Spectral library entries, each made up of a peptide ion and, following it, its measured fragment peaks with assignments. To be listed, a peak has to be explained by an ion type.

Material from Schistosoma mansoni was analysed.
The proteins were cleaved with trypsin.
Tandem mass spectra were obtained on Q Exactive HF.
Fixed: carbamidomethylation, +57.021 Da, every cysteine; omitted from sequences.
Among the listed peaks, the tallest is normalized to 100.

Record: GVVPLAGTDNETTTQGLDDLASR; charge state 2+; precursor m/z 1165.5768
[175.118, 10%](y1) [282.180, 49%](internal PLA)
[333.187, 23%](y3) [446.272, 65%](y4)
[555.274, 28%](internal PLAGTD) [561.297, 35%](y5)
[846.431, 79%](y8) [1075.542, 28%](y10)
[1176.584, 39%](y11) [1277.634, 65%](y12)
[1520.710, 39%](y14) [1521.724, 62%](y14 13C)
[1635.730, 100%](y15) [1793.804, 48%](y17)
ID confidence: 0.99

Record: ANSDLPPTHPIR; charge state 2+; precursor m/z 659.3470
[110.071, 5%](immonium H) [175.119, 9%](y1)
[186.087, 7%](b2) [271.175, 4%](y2-NH3)
[385.256, 6%](y3) [720.413, 18%](y6)
[817.466, 100%](y7) [930.550, 8%](y8)
[1045.580, 7%](y9)
ID confidence: 0.99